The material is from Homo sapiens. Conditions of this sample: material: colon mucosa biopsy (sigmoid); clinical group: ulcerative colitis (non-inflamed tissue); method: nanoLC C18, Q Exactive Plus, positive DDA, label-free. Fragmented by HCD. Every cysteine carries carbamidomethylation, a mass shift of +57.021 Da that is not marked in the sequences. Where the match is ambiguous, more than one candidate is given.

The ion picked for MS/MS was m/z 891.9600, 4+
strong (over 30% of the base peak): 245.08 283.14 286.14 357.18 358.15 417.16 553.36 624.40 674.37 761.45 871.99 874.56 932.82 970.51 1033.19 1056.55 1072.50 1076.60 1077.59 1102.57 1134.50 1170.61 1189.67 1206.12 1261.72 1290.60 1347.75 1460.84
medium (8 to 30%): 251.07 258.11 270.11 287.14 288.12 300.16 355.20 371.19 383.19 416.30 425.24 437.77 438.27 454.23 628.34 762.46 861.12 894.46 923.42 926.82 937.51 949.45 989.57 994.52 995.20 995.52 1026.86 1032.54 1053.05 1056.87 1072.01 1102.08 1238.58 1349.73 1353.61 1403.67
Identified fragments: 416.30 y3, 553.36 y4, 624.40 y5, 761.45 y6, 437.77 y7++, 989.57 y8, 1076.60 y9, 1189.67 y10, 1347.75 y12, 674.37 y12++, 1460.84 y13, 871.99 y16++, 937.51 y17++, 1102.08 y20++, 1170.61 y21++, 1206.12 y22++, 861.12 y24+++, 932.82 y26+++, 970.51 y27+++, 1032.54 y29+++, 258.11 int. ADA, 283.14 int. PNA, 286.14 int. VAD, 287.14 int. TNA, 300.16 int. DAL, 357.18 int. VADA, 371.19 int. ADAL, 438.27 y7++ M+1
Proposed peptide: [Carbamyl]-KKVADALTNAVAHVDDMPNALSALSDLHAHKLR
Conf.: high, 90%
Formula: C153H254N48O48S
Monoisotopic mass: 3563.8631 Da
Precursor error: -14.6 ppm
Bond coverage: 19 of 32
Organism: Homo sapiens
Precursor neutral mass: 3563.811 Da
Residues the ladder does not order: K1-A4, D5-A6, T8-N9, A10-V11, V14-D16, P18-A20, S22-A23, K31-R33